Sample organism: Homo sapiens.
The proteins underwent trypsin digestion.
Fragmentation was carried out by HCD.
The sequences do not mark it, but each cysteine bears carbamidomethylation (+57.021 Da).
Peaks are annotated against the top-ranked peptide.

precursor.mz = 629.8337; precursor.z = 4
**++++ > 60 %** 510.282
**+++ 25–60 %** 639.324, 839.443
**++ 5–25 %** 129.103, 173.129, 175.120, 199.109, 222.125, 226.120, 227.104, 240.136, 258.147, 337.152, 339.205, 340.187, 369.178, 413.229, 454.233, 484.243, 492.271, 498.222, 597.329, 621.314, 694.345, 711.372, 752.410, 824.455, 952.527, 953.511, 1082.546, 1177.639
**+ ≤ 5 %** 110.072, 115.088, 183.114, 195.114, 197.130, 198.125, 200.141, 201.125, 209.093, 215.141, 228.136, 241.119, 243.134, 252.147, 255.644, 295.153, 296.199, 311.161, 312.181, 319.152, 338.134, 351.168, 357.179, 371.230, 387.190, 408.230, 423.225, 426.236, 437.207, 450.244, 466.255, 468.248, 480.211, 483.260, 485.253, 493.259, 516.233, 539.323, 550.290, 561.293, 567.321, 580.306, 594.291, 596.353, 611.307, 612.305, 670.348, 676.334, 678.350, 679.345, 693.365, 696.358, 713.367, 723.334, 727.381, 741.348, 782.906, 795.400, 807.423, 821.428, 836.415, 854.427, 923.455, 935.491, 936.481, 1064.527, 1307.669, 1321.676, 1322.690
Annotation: 175.120 y1, 312.181 y2, 413.229 y3, 510.282 y4, 255.644 y4++, 639.324 y5, 752.410 y6, 839.443 y7, 952.527 y8, 1177.639 y10, 258.147 b2, 484.243 b4, 597.329 b5, 711.372 b6, 824.455 b7, 1082.546 b9, 670.348 b11++, 782.906 b13++, 295.153 y2-NH3, 492.271 y4-H2O, 493.259 y4-NH3, 621.314 y5-H2O, 311.161 y5-H2O++, 821.428 y7-H2O, 240.136 b2-H2O, 241.119 b2-NH3, 580.306 b5-NH3, 693.365 b6-H2O, 694.345 b6-NH3, 807.423 b7-NH3, 935.491 b8-H2O, 936.481 b8-NH3, 468.248 b8-H2O++, 1064.527 b9-H2O, 1321.676 b11-H2O, 173.129 internal-IS-CO, 183.114 internal-IS-H2O, 198.125 internal-PQ-CO, 199.109 internal-PT, 200.141 internal-IN-CO, 201.125 internal-IS, 209.093 internal-EP-H2O, 215.141 internal-EI-CO, 226.120 internal-PQ, 227.104 internal-EP, 228.136 internal-IN, 243.134 internal-EI, 339.205 internal-PQI, 340.187 internal-PEI, 357.179 internal-EIN, 369.178 internal-EEK-H2O, 387.190 internal-EEK, 426.236 internal-PQIS, 454.233 internal-PEIN, 483.260 internal-KEPQ, 516.233 internal-EEKE, 539.323 internal-PQISI, 567.321 internal-PEINI, 696.358 internal-PEINIE, 110.072 immonium H, 1322.690 b11-H2O iso1
Call: KEPEINIEEKEPQISIEPTHR (prob. 99%)
Elemental formula: C109H178N30O38; Calculated monoisotopic mass: 2515.2918 Da; Precursor error: +5.5 ppm; Intensity explained: 79%; Cleavages seen: 15 of 20; Taxon: Homo sapiens; Observed mass: 2515.306 Da; Order not fixed by the main ion series: K1-E2, P3-E4, K10-E11, P12-Q13